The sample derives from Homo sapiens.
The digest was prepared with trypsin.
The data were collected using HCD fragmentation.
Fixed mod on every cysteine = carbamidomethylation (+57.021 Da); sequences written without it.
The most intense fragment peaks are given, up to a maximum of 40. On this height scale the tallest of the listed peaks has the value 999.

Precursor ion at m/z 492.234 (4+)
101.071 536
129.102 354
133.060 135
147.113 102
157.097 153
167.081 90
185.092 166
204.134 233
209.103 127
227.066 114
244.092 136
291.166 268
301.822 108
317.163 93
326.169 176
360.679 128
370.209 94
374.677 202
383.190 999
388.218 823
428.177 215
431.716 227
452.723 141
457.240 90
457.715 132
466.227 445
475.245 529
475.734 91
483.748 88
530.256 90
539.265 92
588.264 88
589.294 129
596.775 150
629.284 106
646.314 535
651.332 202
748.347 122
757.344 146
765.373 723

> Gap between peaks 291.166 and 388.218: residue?
The difference is 97.052, which corresponds to proline (P), residue mass 97.053.

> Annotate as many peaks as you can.
y1 +K (147.113); y2 +G (204.134); y3 +S (291.166); y4 +P (388.218); y5 +S (475.245); y6 +N (589.294); y7 +G (646.314); b2 +AH (209.103); b6 (651.332); b6^2+ (326.169); b7 +N (765.373); b7^2+ (383.190); b8^2+ +P (431.716); b10^2+ +SQ (539.265); b11^2+ +D (596.775); b17^3+ (588.264); y1-18 (129.102); y4-18 (370.209); y5-18 (457.240); y7-17 (629.284); y8-17 (757.344); b7-17 (748.347); b7-17^2+ (374.677); b9-18^2+ (466.227); b10-18^2+ (530.256); internal PS-28 (157.097); internal PS-18 (167.081); internal PS (185.092); internal QD (244.092); internal PSQD (428.177); imm(Q) (101.071)

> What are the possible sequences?
1. AHRGTQNPSQDQGNSPSGK: 0.99

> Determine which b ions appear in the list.
b2, b6, b7, b8, b10, b11 and b17.